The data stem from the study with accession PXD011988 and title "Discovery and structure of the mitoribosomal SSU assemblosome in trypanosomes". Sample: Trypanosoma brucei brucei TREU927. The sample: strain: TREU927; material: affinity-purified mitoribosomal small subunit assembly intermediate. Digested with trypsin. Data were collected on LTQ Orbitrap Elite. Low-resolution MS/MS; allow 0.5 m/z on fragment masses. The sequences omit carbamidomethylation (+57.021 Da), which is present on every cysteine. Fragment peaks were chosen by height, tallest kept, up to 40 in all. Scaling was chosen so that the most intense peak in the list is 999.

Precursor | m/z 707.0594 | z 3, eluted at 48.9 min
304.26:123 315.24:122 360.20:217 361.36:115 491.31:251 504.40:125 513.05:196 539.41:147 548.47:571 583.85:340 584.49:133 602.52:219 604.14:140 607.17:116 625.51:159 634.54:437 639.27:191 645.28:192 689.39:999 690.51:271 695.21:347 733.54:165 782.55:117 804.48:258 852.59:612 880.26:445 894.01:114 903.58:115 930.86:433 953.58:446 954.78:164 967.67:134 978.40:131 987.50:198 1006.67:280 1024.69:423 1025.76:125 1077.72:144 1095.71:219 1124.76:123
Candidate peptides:
1. ADKPKLEELAATYSQLTLK [0.99]
Theoretical neutral mass: 2118.1572 Da
Share of listed intensity explained: 68%
Backbone bonds with an ion: 10 of 18
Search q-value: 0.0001
Residues whose order the peaks leave open: A1-D2, P4-E7, E8-A11, Q15-L16
Assigned peaks: y(3) 361.36; y(5) 602.52; y(6) 689.39; y(7) 852.59; y(8) 953.58; y(17)+++ 645.28; b(3) 315.24; b(7) 782.55; b(11)++ 583.85; b(12)++ 634.54; b(16)++ 880.26; b(17)++ 930.86; b(18)++ 987.50; y(9)++ or b(9)++ 513.05; b(10)-H2O++ or y(10)-H2O++ 539.41; y(10)++ or b(10)++ 548.47; a(6) or b(12)-H2O++ 625.51; b(9)-H2O or y(9)-H2O 1006.67; b(10)-H2O or y(10)-H2O 1077.72; y(10) or b(10) 1095.71; y(6) iso1 690.51; y(8) iso1 954.78